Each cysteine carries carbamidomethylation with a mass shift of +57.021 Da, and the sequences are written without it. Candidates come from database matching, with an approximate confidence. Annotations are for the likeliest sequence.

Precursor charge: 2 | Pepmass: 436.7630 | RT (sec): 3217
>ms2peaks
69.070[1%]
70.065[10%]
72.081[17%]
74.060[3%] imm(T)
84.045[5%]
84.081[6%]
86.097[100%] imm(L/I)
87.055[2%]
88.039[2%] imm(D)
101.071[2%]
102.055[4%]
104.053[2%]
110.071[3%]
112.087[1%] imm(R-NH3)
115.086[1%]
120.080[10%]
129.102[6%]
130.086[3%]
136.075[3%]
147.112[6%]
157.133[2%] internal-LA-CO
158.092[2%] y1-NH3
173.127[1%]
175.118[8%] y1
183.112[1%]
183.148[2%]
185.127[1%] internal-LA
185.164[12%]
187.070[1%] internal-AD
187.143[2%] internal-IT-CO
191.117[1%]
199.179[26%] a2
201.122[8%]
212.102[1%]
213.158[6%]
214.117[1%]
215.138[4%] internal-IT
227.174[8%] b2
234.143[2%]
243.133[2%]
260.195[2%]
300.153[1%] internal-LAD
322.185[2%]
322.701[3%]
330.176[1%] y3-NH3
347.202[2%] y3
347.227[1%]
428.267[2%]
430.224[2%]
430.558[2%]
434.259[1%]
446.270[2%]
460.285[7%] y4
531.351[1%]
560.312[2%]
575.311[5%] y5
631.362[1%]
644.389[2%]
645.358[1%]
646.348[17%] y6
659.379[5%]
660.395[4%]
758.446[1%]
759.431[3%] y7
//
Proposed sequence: LLADITAR - 99%
Mods: none | Precursor error: -1.5 ppm | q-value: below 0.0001 | Protein's organism: Sparus aurata | Precursor neutral mass: 871.511 Da | Residues the ladder does not order: T6-A7
Likely co-fragmented peptide: IVVNLTGR [z=2] - b2 213.16, y4 446.27, y5 560.31, y6 659.38, y7 758.45

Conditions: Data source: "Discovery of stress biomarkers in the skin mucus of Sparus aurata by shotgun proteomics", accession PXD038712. Sample: Sparus aurata. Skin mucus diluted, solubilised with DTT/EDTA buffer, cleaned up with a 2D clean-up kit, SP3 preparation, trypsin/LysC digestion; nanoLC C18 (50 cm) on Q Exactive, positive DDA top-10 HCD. Conditions of this sample: material: skin mucus; treatment: hypoxia. The proteins were cleaved with trypsin. What were the spectra measured on? Q Exactive.